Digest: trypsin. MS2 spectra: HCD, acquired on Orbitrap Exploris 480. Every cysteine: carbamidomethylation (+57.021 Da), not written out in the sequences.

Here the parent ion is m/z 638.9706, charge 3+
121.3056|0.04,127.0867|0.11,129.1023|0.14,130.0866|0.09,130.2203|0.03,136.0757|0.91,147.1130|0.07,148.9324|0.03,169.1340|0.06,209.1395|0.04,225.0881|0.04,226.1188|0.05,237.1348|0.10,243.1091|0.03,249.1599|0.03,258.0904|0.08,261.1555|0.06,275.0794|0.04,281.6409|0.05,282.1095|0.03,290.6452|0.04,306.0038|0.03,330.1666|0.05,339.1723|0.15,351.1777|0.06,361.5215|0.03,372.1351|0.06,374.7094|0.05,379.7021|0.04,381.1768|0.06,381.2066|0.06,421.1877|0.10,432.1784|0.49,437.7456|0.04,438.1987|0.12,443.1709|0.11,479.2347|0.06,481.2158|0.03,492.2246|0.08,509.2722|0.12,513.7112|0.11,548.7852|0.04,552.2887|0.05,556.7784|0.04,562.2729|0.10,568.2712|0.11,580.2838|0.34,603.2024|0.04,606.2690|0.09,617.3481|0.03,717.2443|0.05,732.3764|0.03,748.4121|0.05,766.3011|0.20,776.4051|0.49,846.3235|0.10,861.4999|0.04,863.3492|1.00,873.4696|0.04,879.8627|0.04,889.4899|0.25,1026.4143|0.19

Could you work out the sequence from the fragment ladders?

Converting the precursor at m/z 638.9706 (3+) to neutral mass gives 1913.890 Da.

The y-ion series, read from the C-terminus, with a start of 19.018 (water plus a proton):
y1 147.1130: +128.0952 = K
y2 261.1555: +114.0425 = N
y3 421.1877: +160.0322 = C(+57.02)
y4 492.2246: +71.0369 = A
y5 606.2690: +114.0444 = N
y6 766.3011: +160.0321 = C(+57.02)
y7 863.3492: +97.0481 = P
y8 1026.4143: +163.0651 = Y
Last y ion to MH+: 888.48 = a gap (residues unknown)

Start at 1.007 (a proton) and follow the b series from the N-terminus:
b2 237.1348: +236.1275 = a gap that fits H + V (order open)
b3 351.1777: +114.0429 = N
b4 479.2347: +128.0570 = Q
b5 580.2838: +101.0491 = T
b7 776.4051: +196.1213 = a gap that fits P + V (order open)
b8 889.4899: +113.0848 = L/I

From these steps alone: [gap 236.1275]NQT[gap 196.1213]LYPCNACNK. L stands for leucine or isoleucine, which have the same mass.

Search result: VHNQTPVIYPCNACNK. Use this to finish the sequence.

236.1275 = VH (calculated 236.127)
196.1213 = PV (calculated 196.121)
Calculated mass 1913.888 Da; observed 1913.890 Da.

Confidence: very high
Marked peaks: {"y1": 147.1130, "y2": 261.1555, "y3": 421.1877, "y4": 492.2246, "y5": 606.2690, "y6": 766.3011, "y7": 863.3492, "y7²⁺": 432.1784, "y8": 1026.4143, "y8²⁺": 513.7112, "b2": 237.1348, "b3": 351.1777, "b4": 479.2347, "b5": 580.2838, "b5²⁺": 290.6452, "b6²⁺": 339.1723, "b7": 776.4051, "b8": 889.4899, "y1-H2O": 129.1023, "y1-NH3": 130.0866, "y7-NH3": 846.3235, "b5-H2O": 562.2729, "b5-H2O²⁺": 281.6409, "b6-H2O²⁺": 330.1666, "b7-H2O²⁺": 379.7021, "a2": 209.1395, "a5": 552.2887, "a7": 748.4121, "a8": 861.4999, "int(NQ)": 243.1091, "int(PC)": 258.0904, "int(CN)": 275.0794, "int(PCN)": 372.1351, "int(PCNA)": 443.1709, "int(HNQT)": 481.2158, "int(PCNAC)": 603.2024, "int(PCNACN)": 717.2443, "imm(Y)": 136.0757}